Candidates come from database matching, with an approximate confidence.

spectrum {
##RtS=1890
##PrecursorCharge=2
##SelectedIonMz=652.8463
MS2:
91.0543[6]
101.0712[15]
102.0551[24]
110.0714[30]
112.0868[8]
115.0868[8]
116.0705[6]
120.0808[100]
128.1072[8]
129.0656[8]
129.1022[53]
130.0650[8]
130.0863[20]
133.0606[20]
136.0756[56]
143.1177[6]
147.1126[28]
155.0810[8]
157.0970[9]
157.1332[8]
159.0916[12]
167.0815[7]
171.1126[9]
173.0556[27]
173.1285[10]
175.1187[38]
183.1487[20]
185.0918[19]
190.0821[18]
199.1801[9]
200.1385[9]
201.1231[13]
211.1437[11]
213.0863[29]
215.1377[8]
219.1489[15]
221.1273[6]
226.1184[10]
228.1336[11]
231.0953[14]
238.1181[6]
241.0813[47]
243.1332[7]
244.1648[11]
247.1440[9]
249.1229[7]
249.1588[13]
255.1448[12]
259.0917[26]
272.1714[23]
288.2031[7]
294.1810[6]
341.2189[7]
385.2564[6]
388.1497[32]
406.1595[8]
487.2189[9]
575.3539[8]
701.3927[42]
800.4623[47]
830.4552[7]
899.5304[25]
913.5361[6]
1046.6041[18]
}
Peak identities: 120.0808 is imm(F), 241.0813 is b2-H2O, 800.4623 is y7, 701.3927 is y6, 175.1187 is y1, 388.1497 is b3-H2O, 259.0917 is b2, 899.5304 is y8, 102.0551 is a1, 272.1714 is y2, 183.1487 is internal LP-CO, 1046.6041 is y9, 101.0712 is imm(Q), 219.1489 is internal FV-CO, 231.0953 is a2, 255.1448 is y2-NH3, 211.1437 is internal LP, 247.1440 is internal FV, 487.2189 is b4-H2O, 215.1377 is internal TL, 406.1595 is b3, 112.0868 is imm(R-NH3), 385.2564 is y3
Interpretation: (ac)-SEFVVSQTLPR (prob. 0.75)
Observed mass: 1303.678 Da

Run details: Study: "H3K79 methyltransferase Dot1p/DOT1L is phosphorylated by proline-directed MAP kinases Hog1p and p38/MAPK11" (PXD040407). This sample is of Saccharomyces cerevisiae origin. Sample details: material: purified Dot1p protein (gel band). Protease: trypsin. Spectra from Q Exactive HF.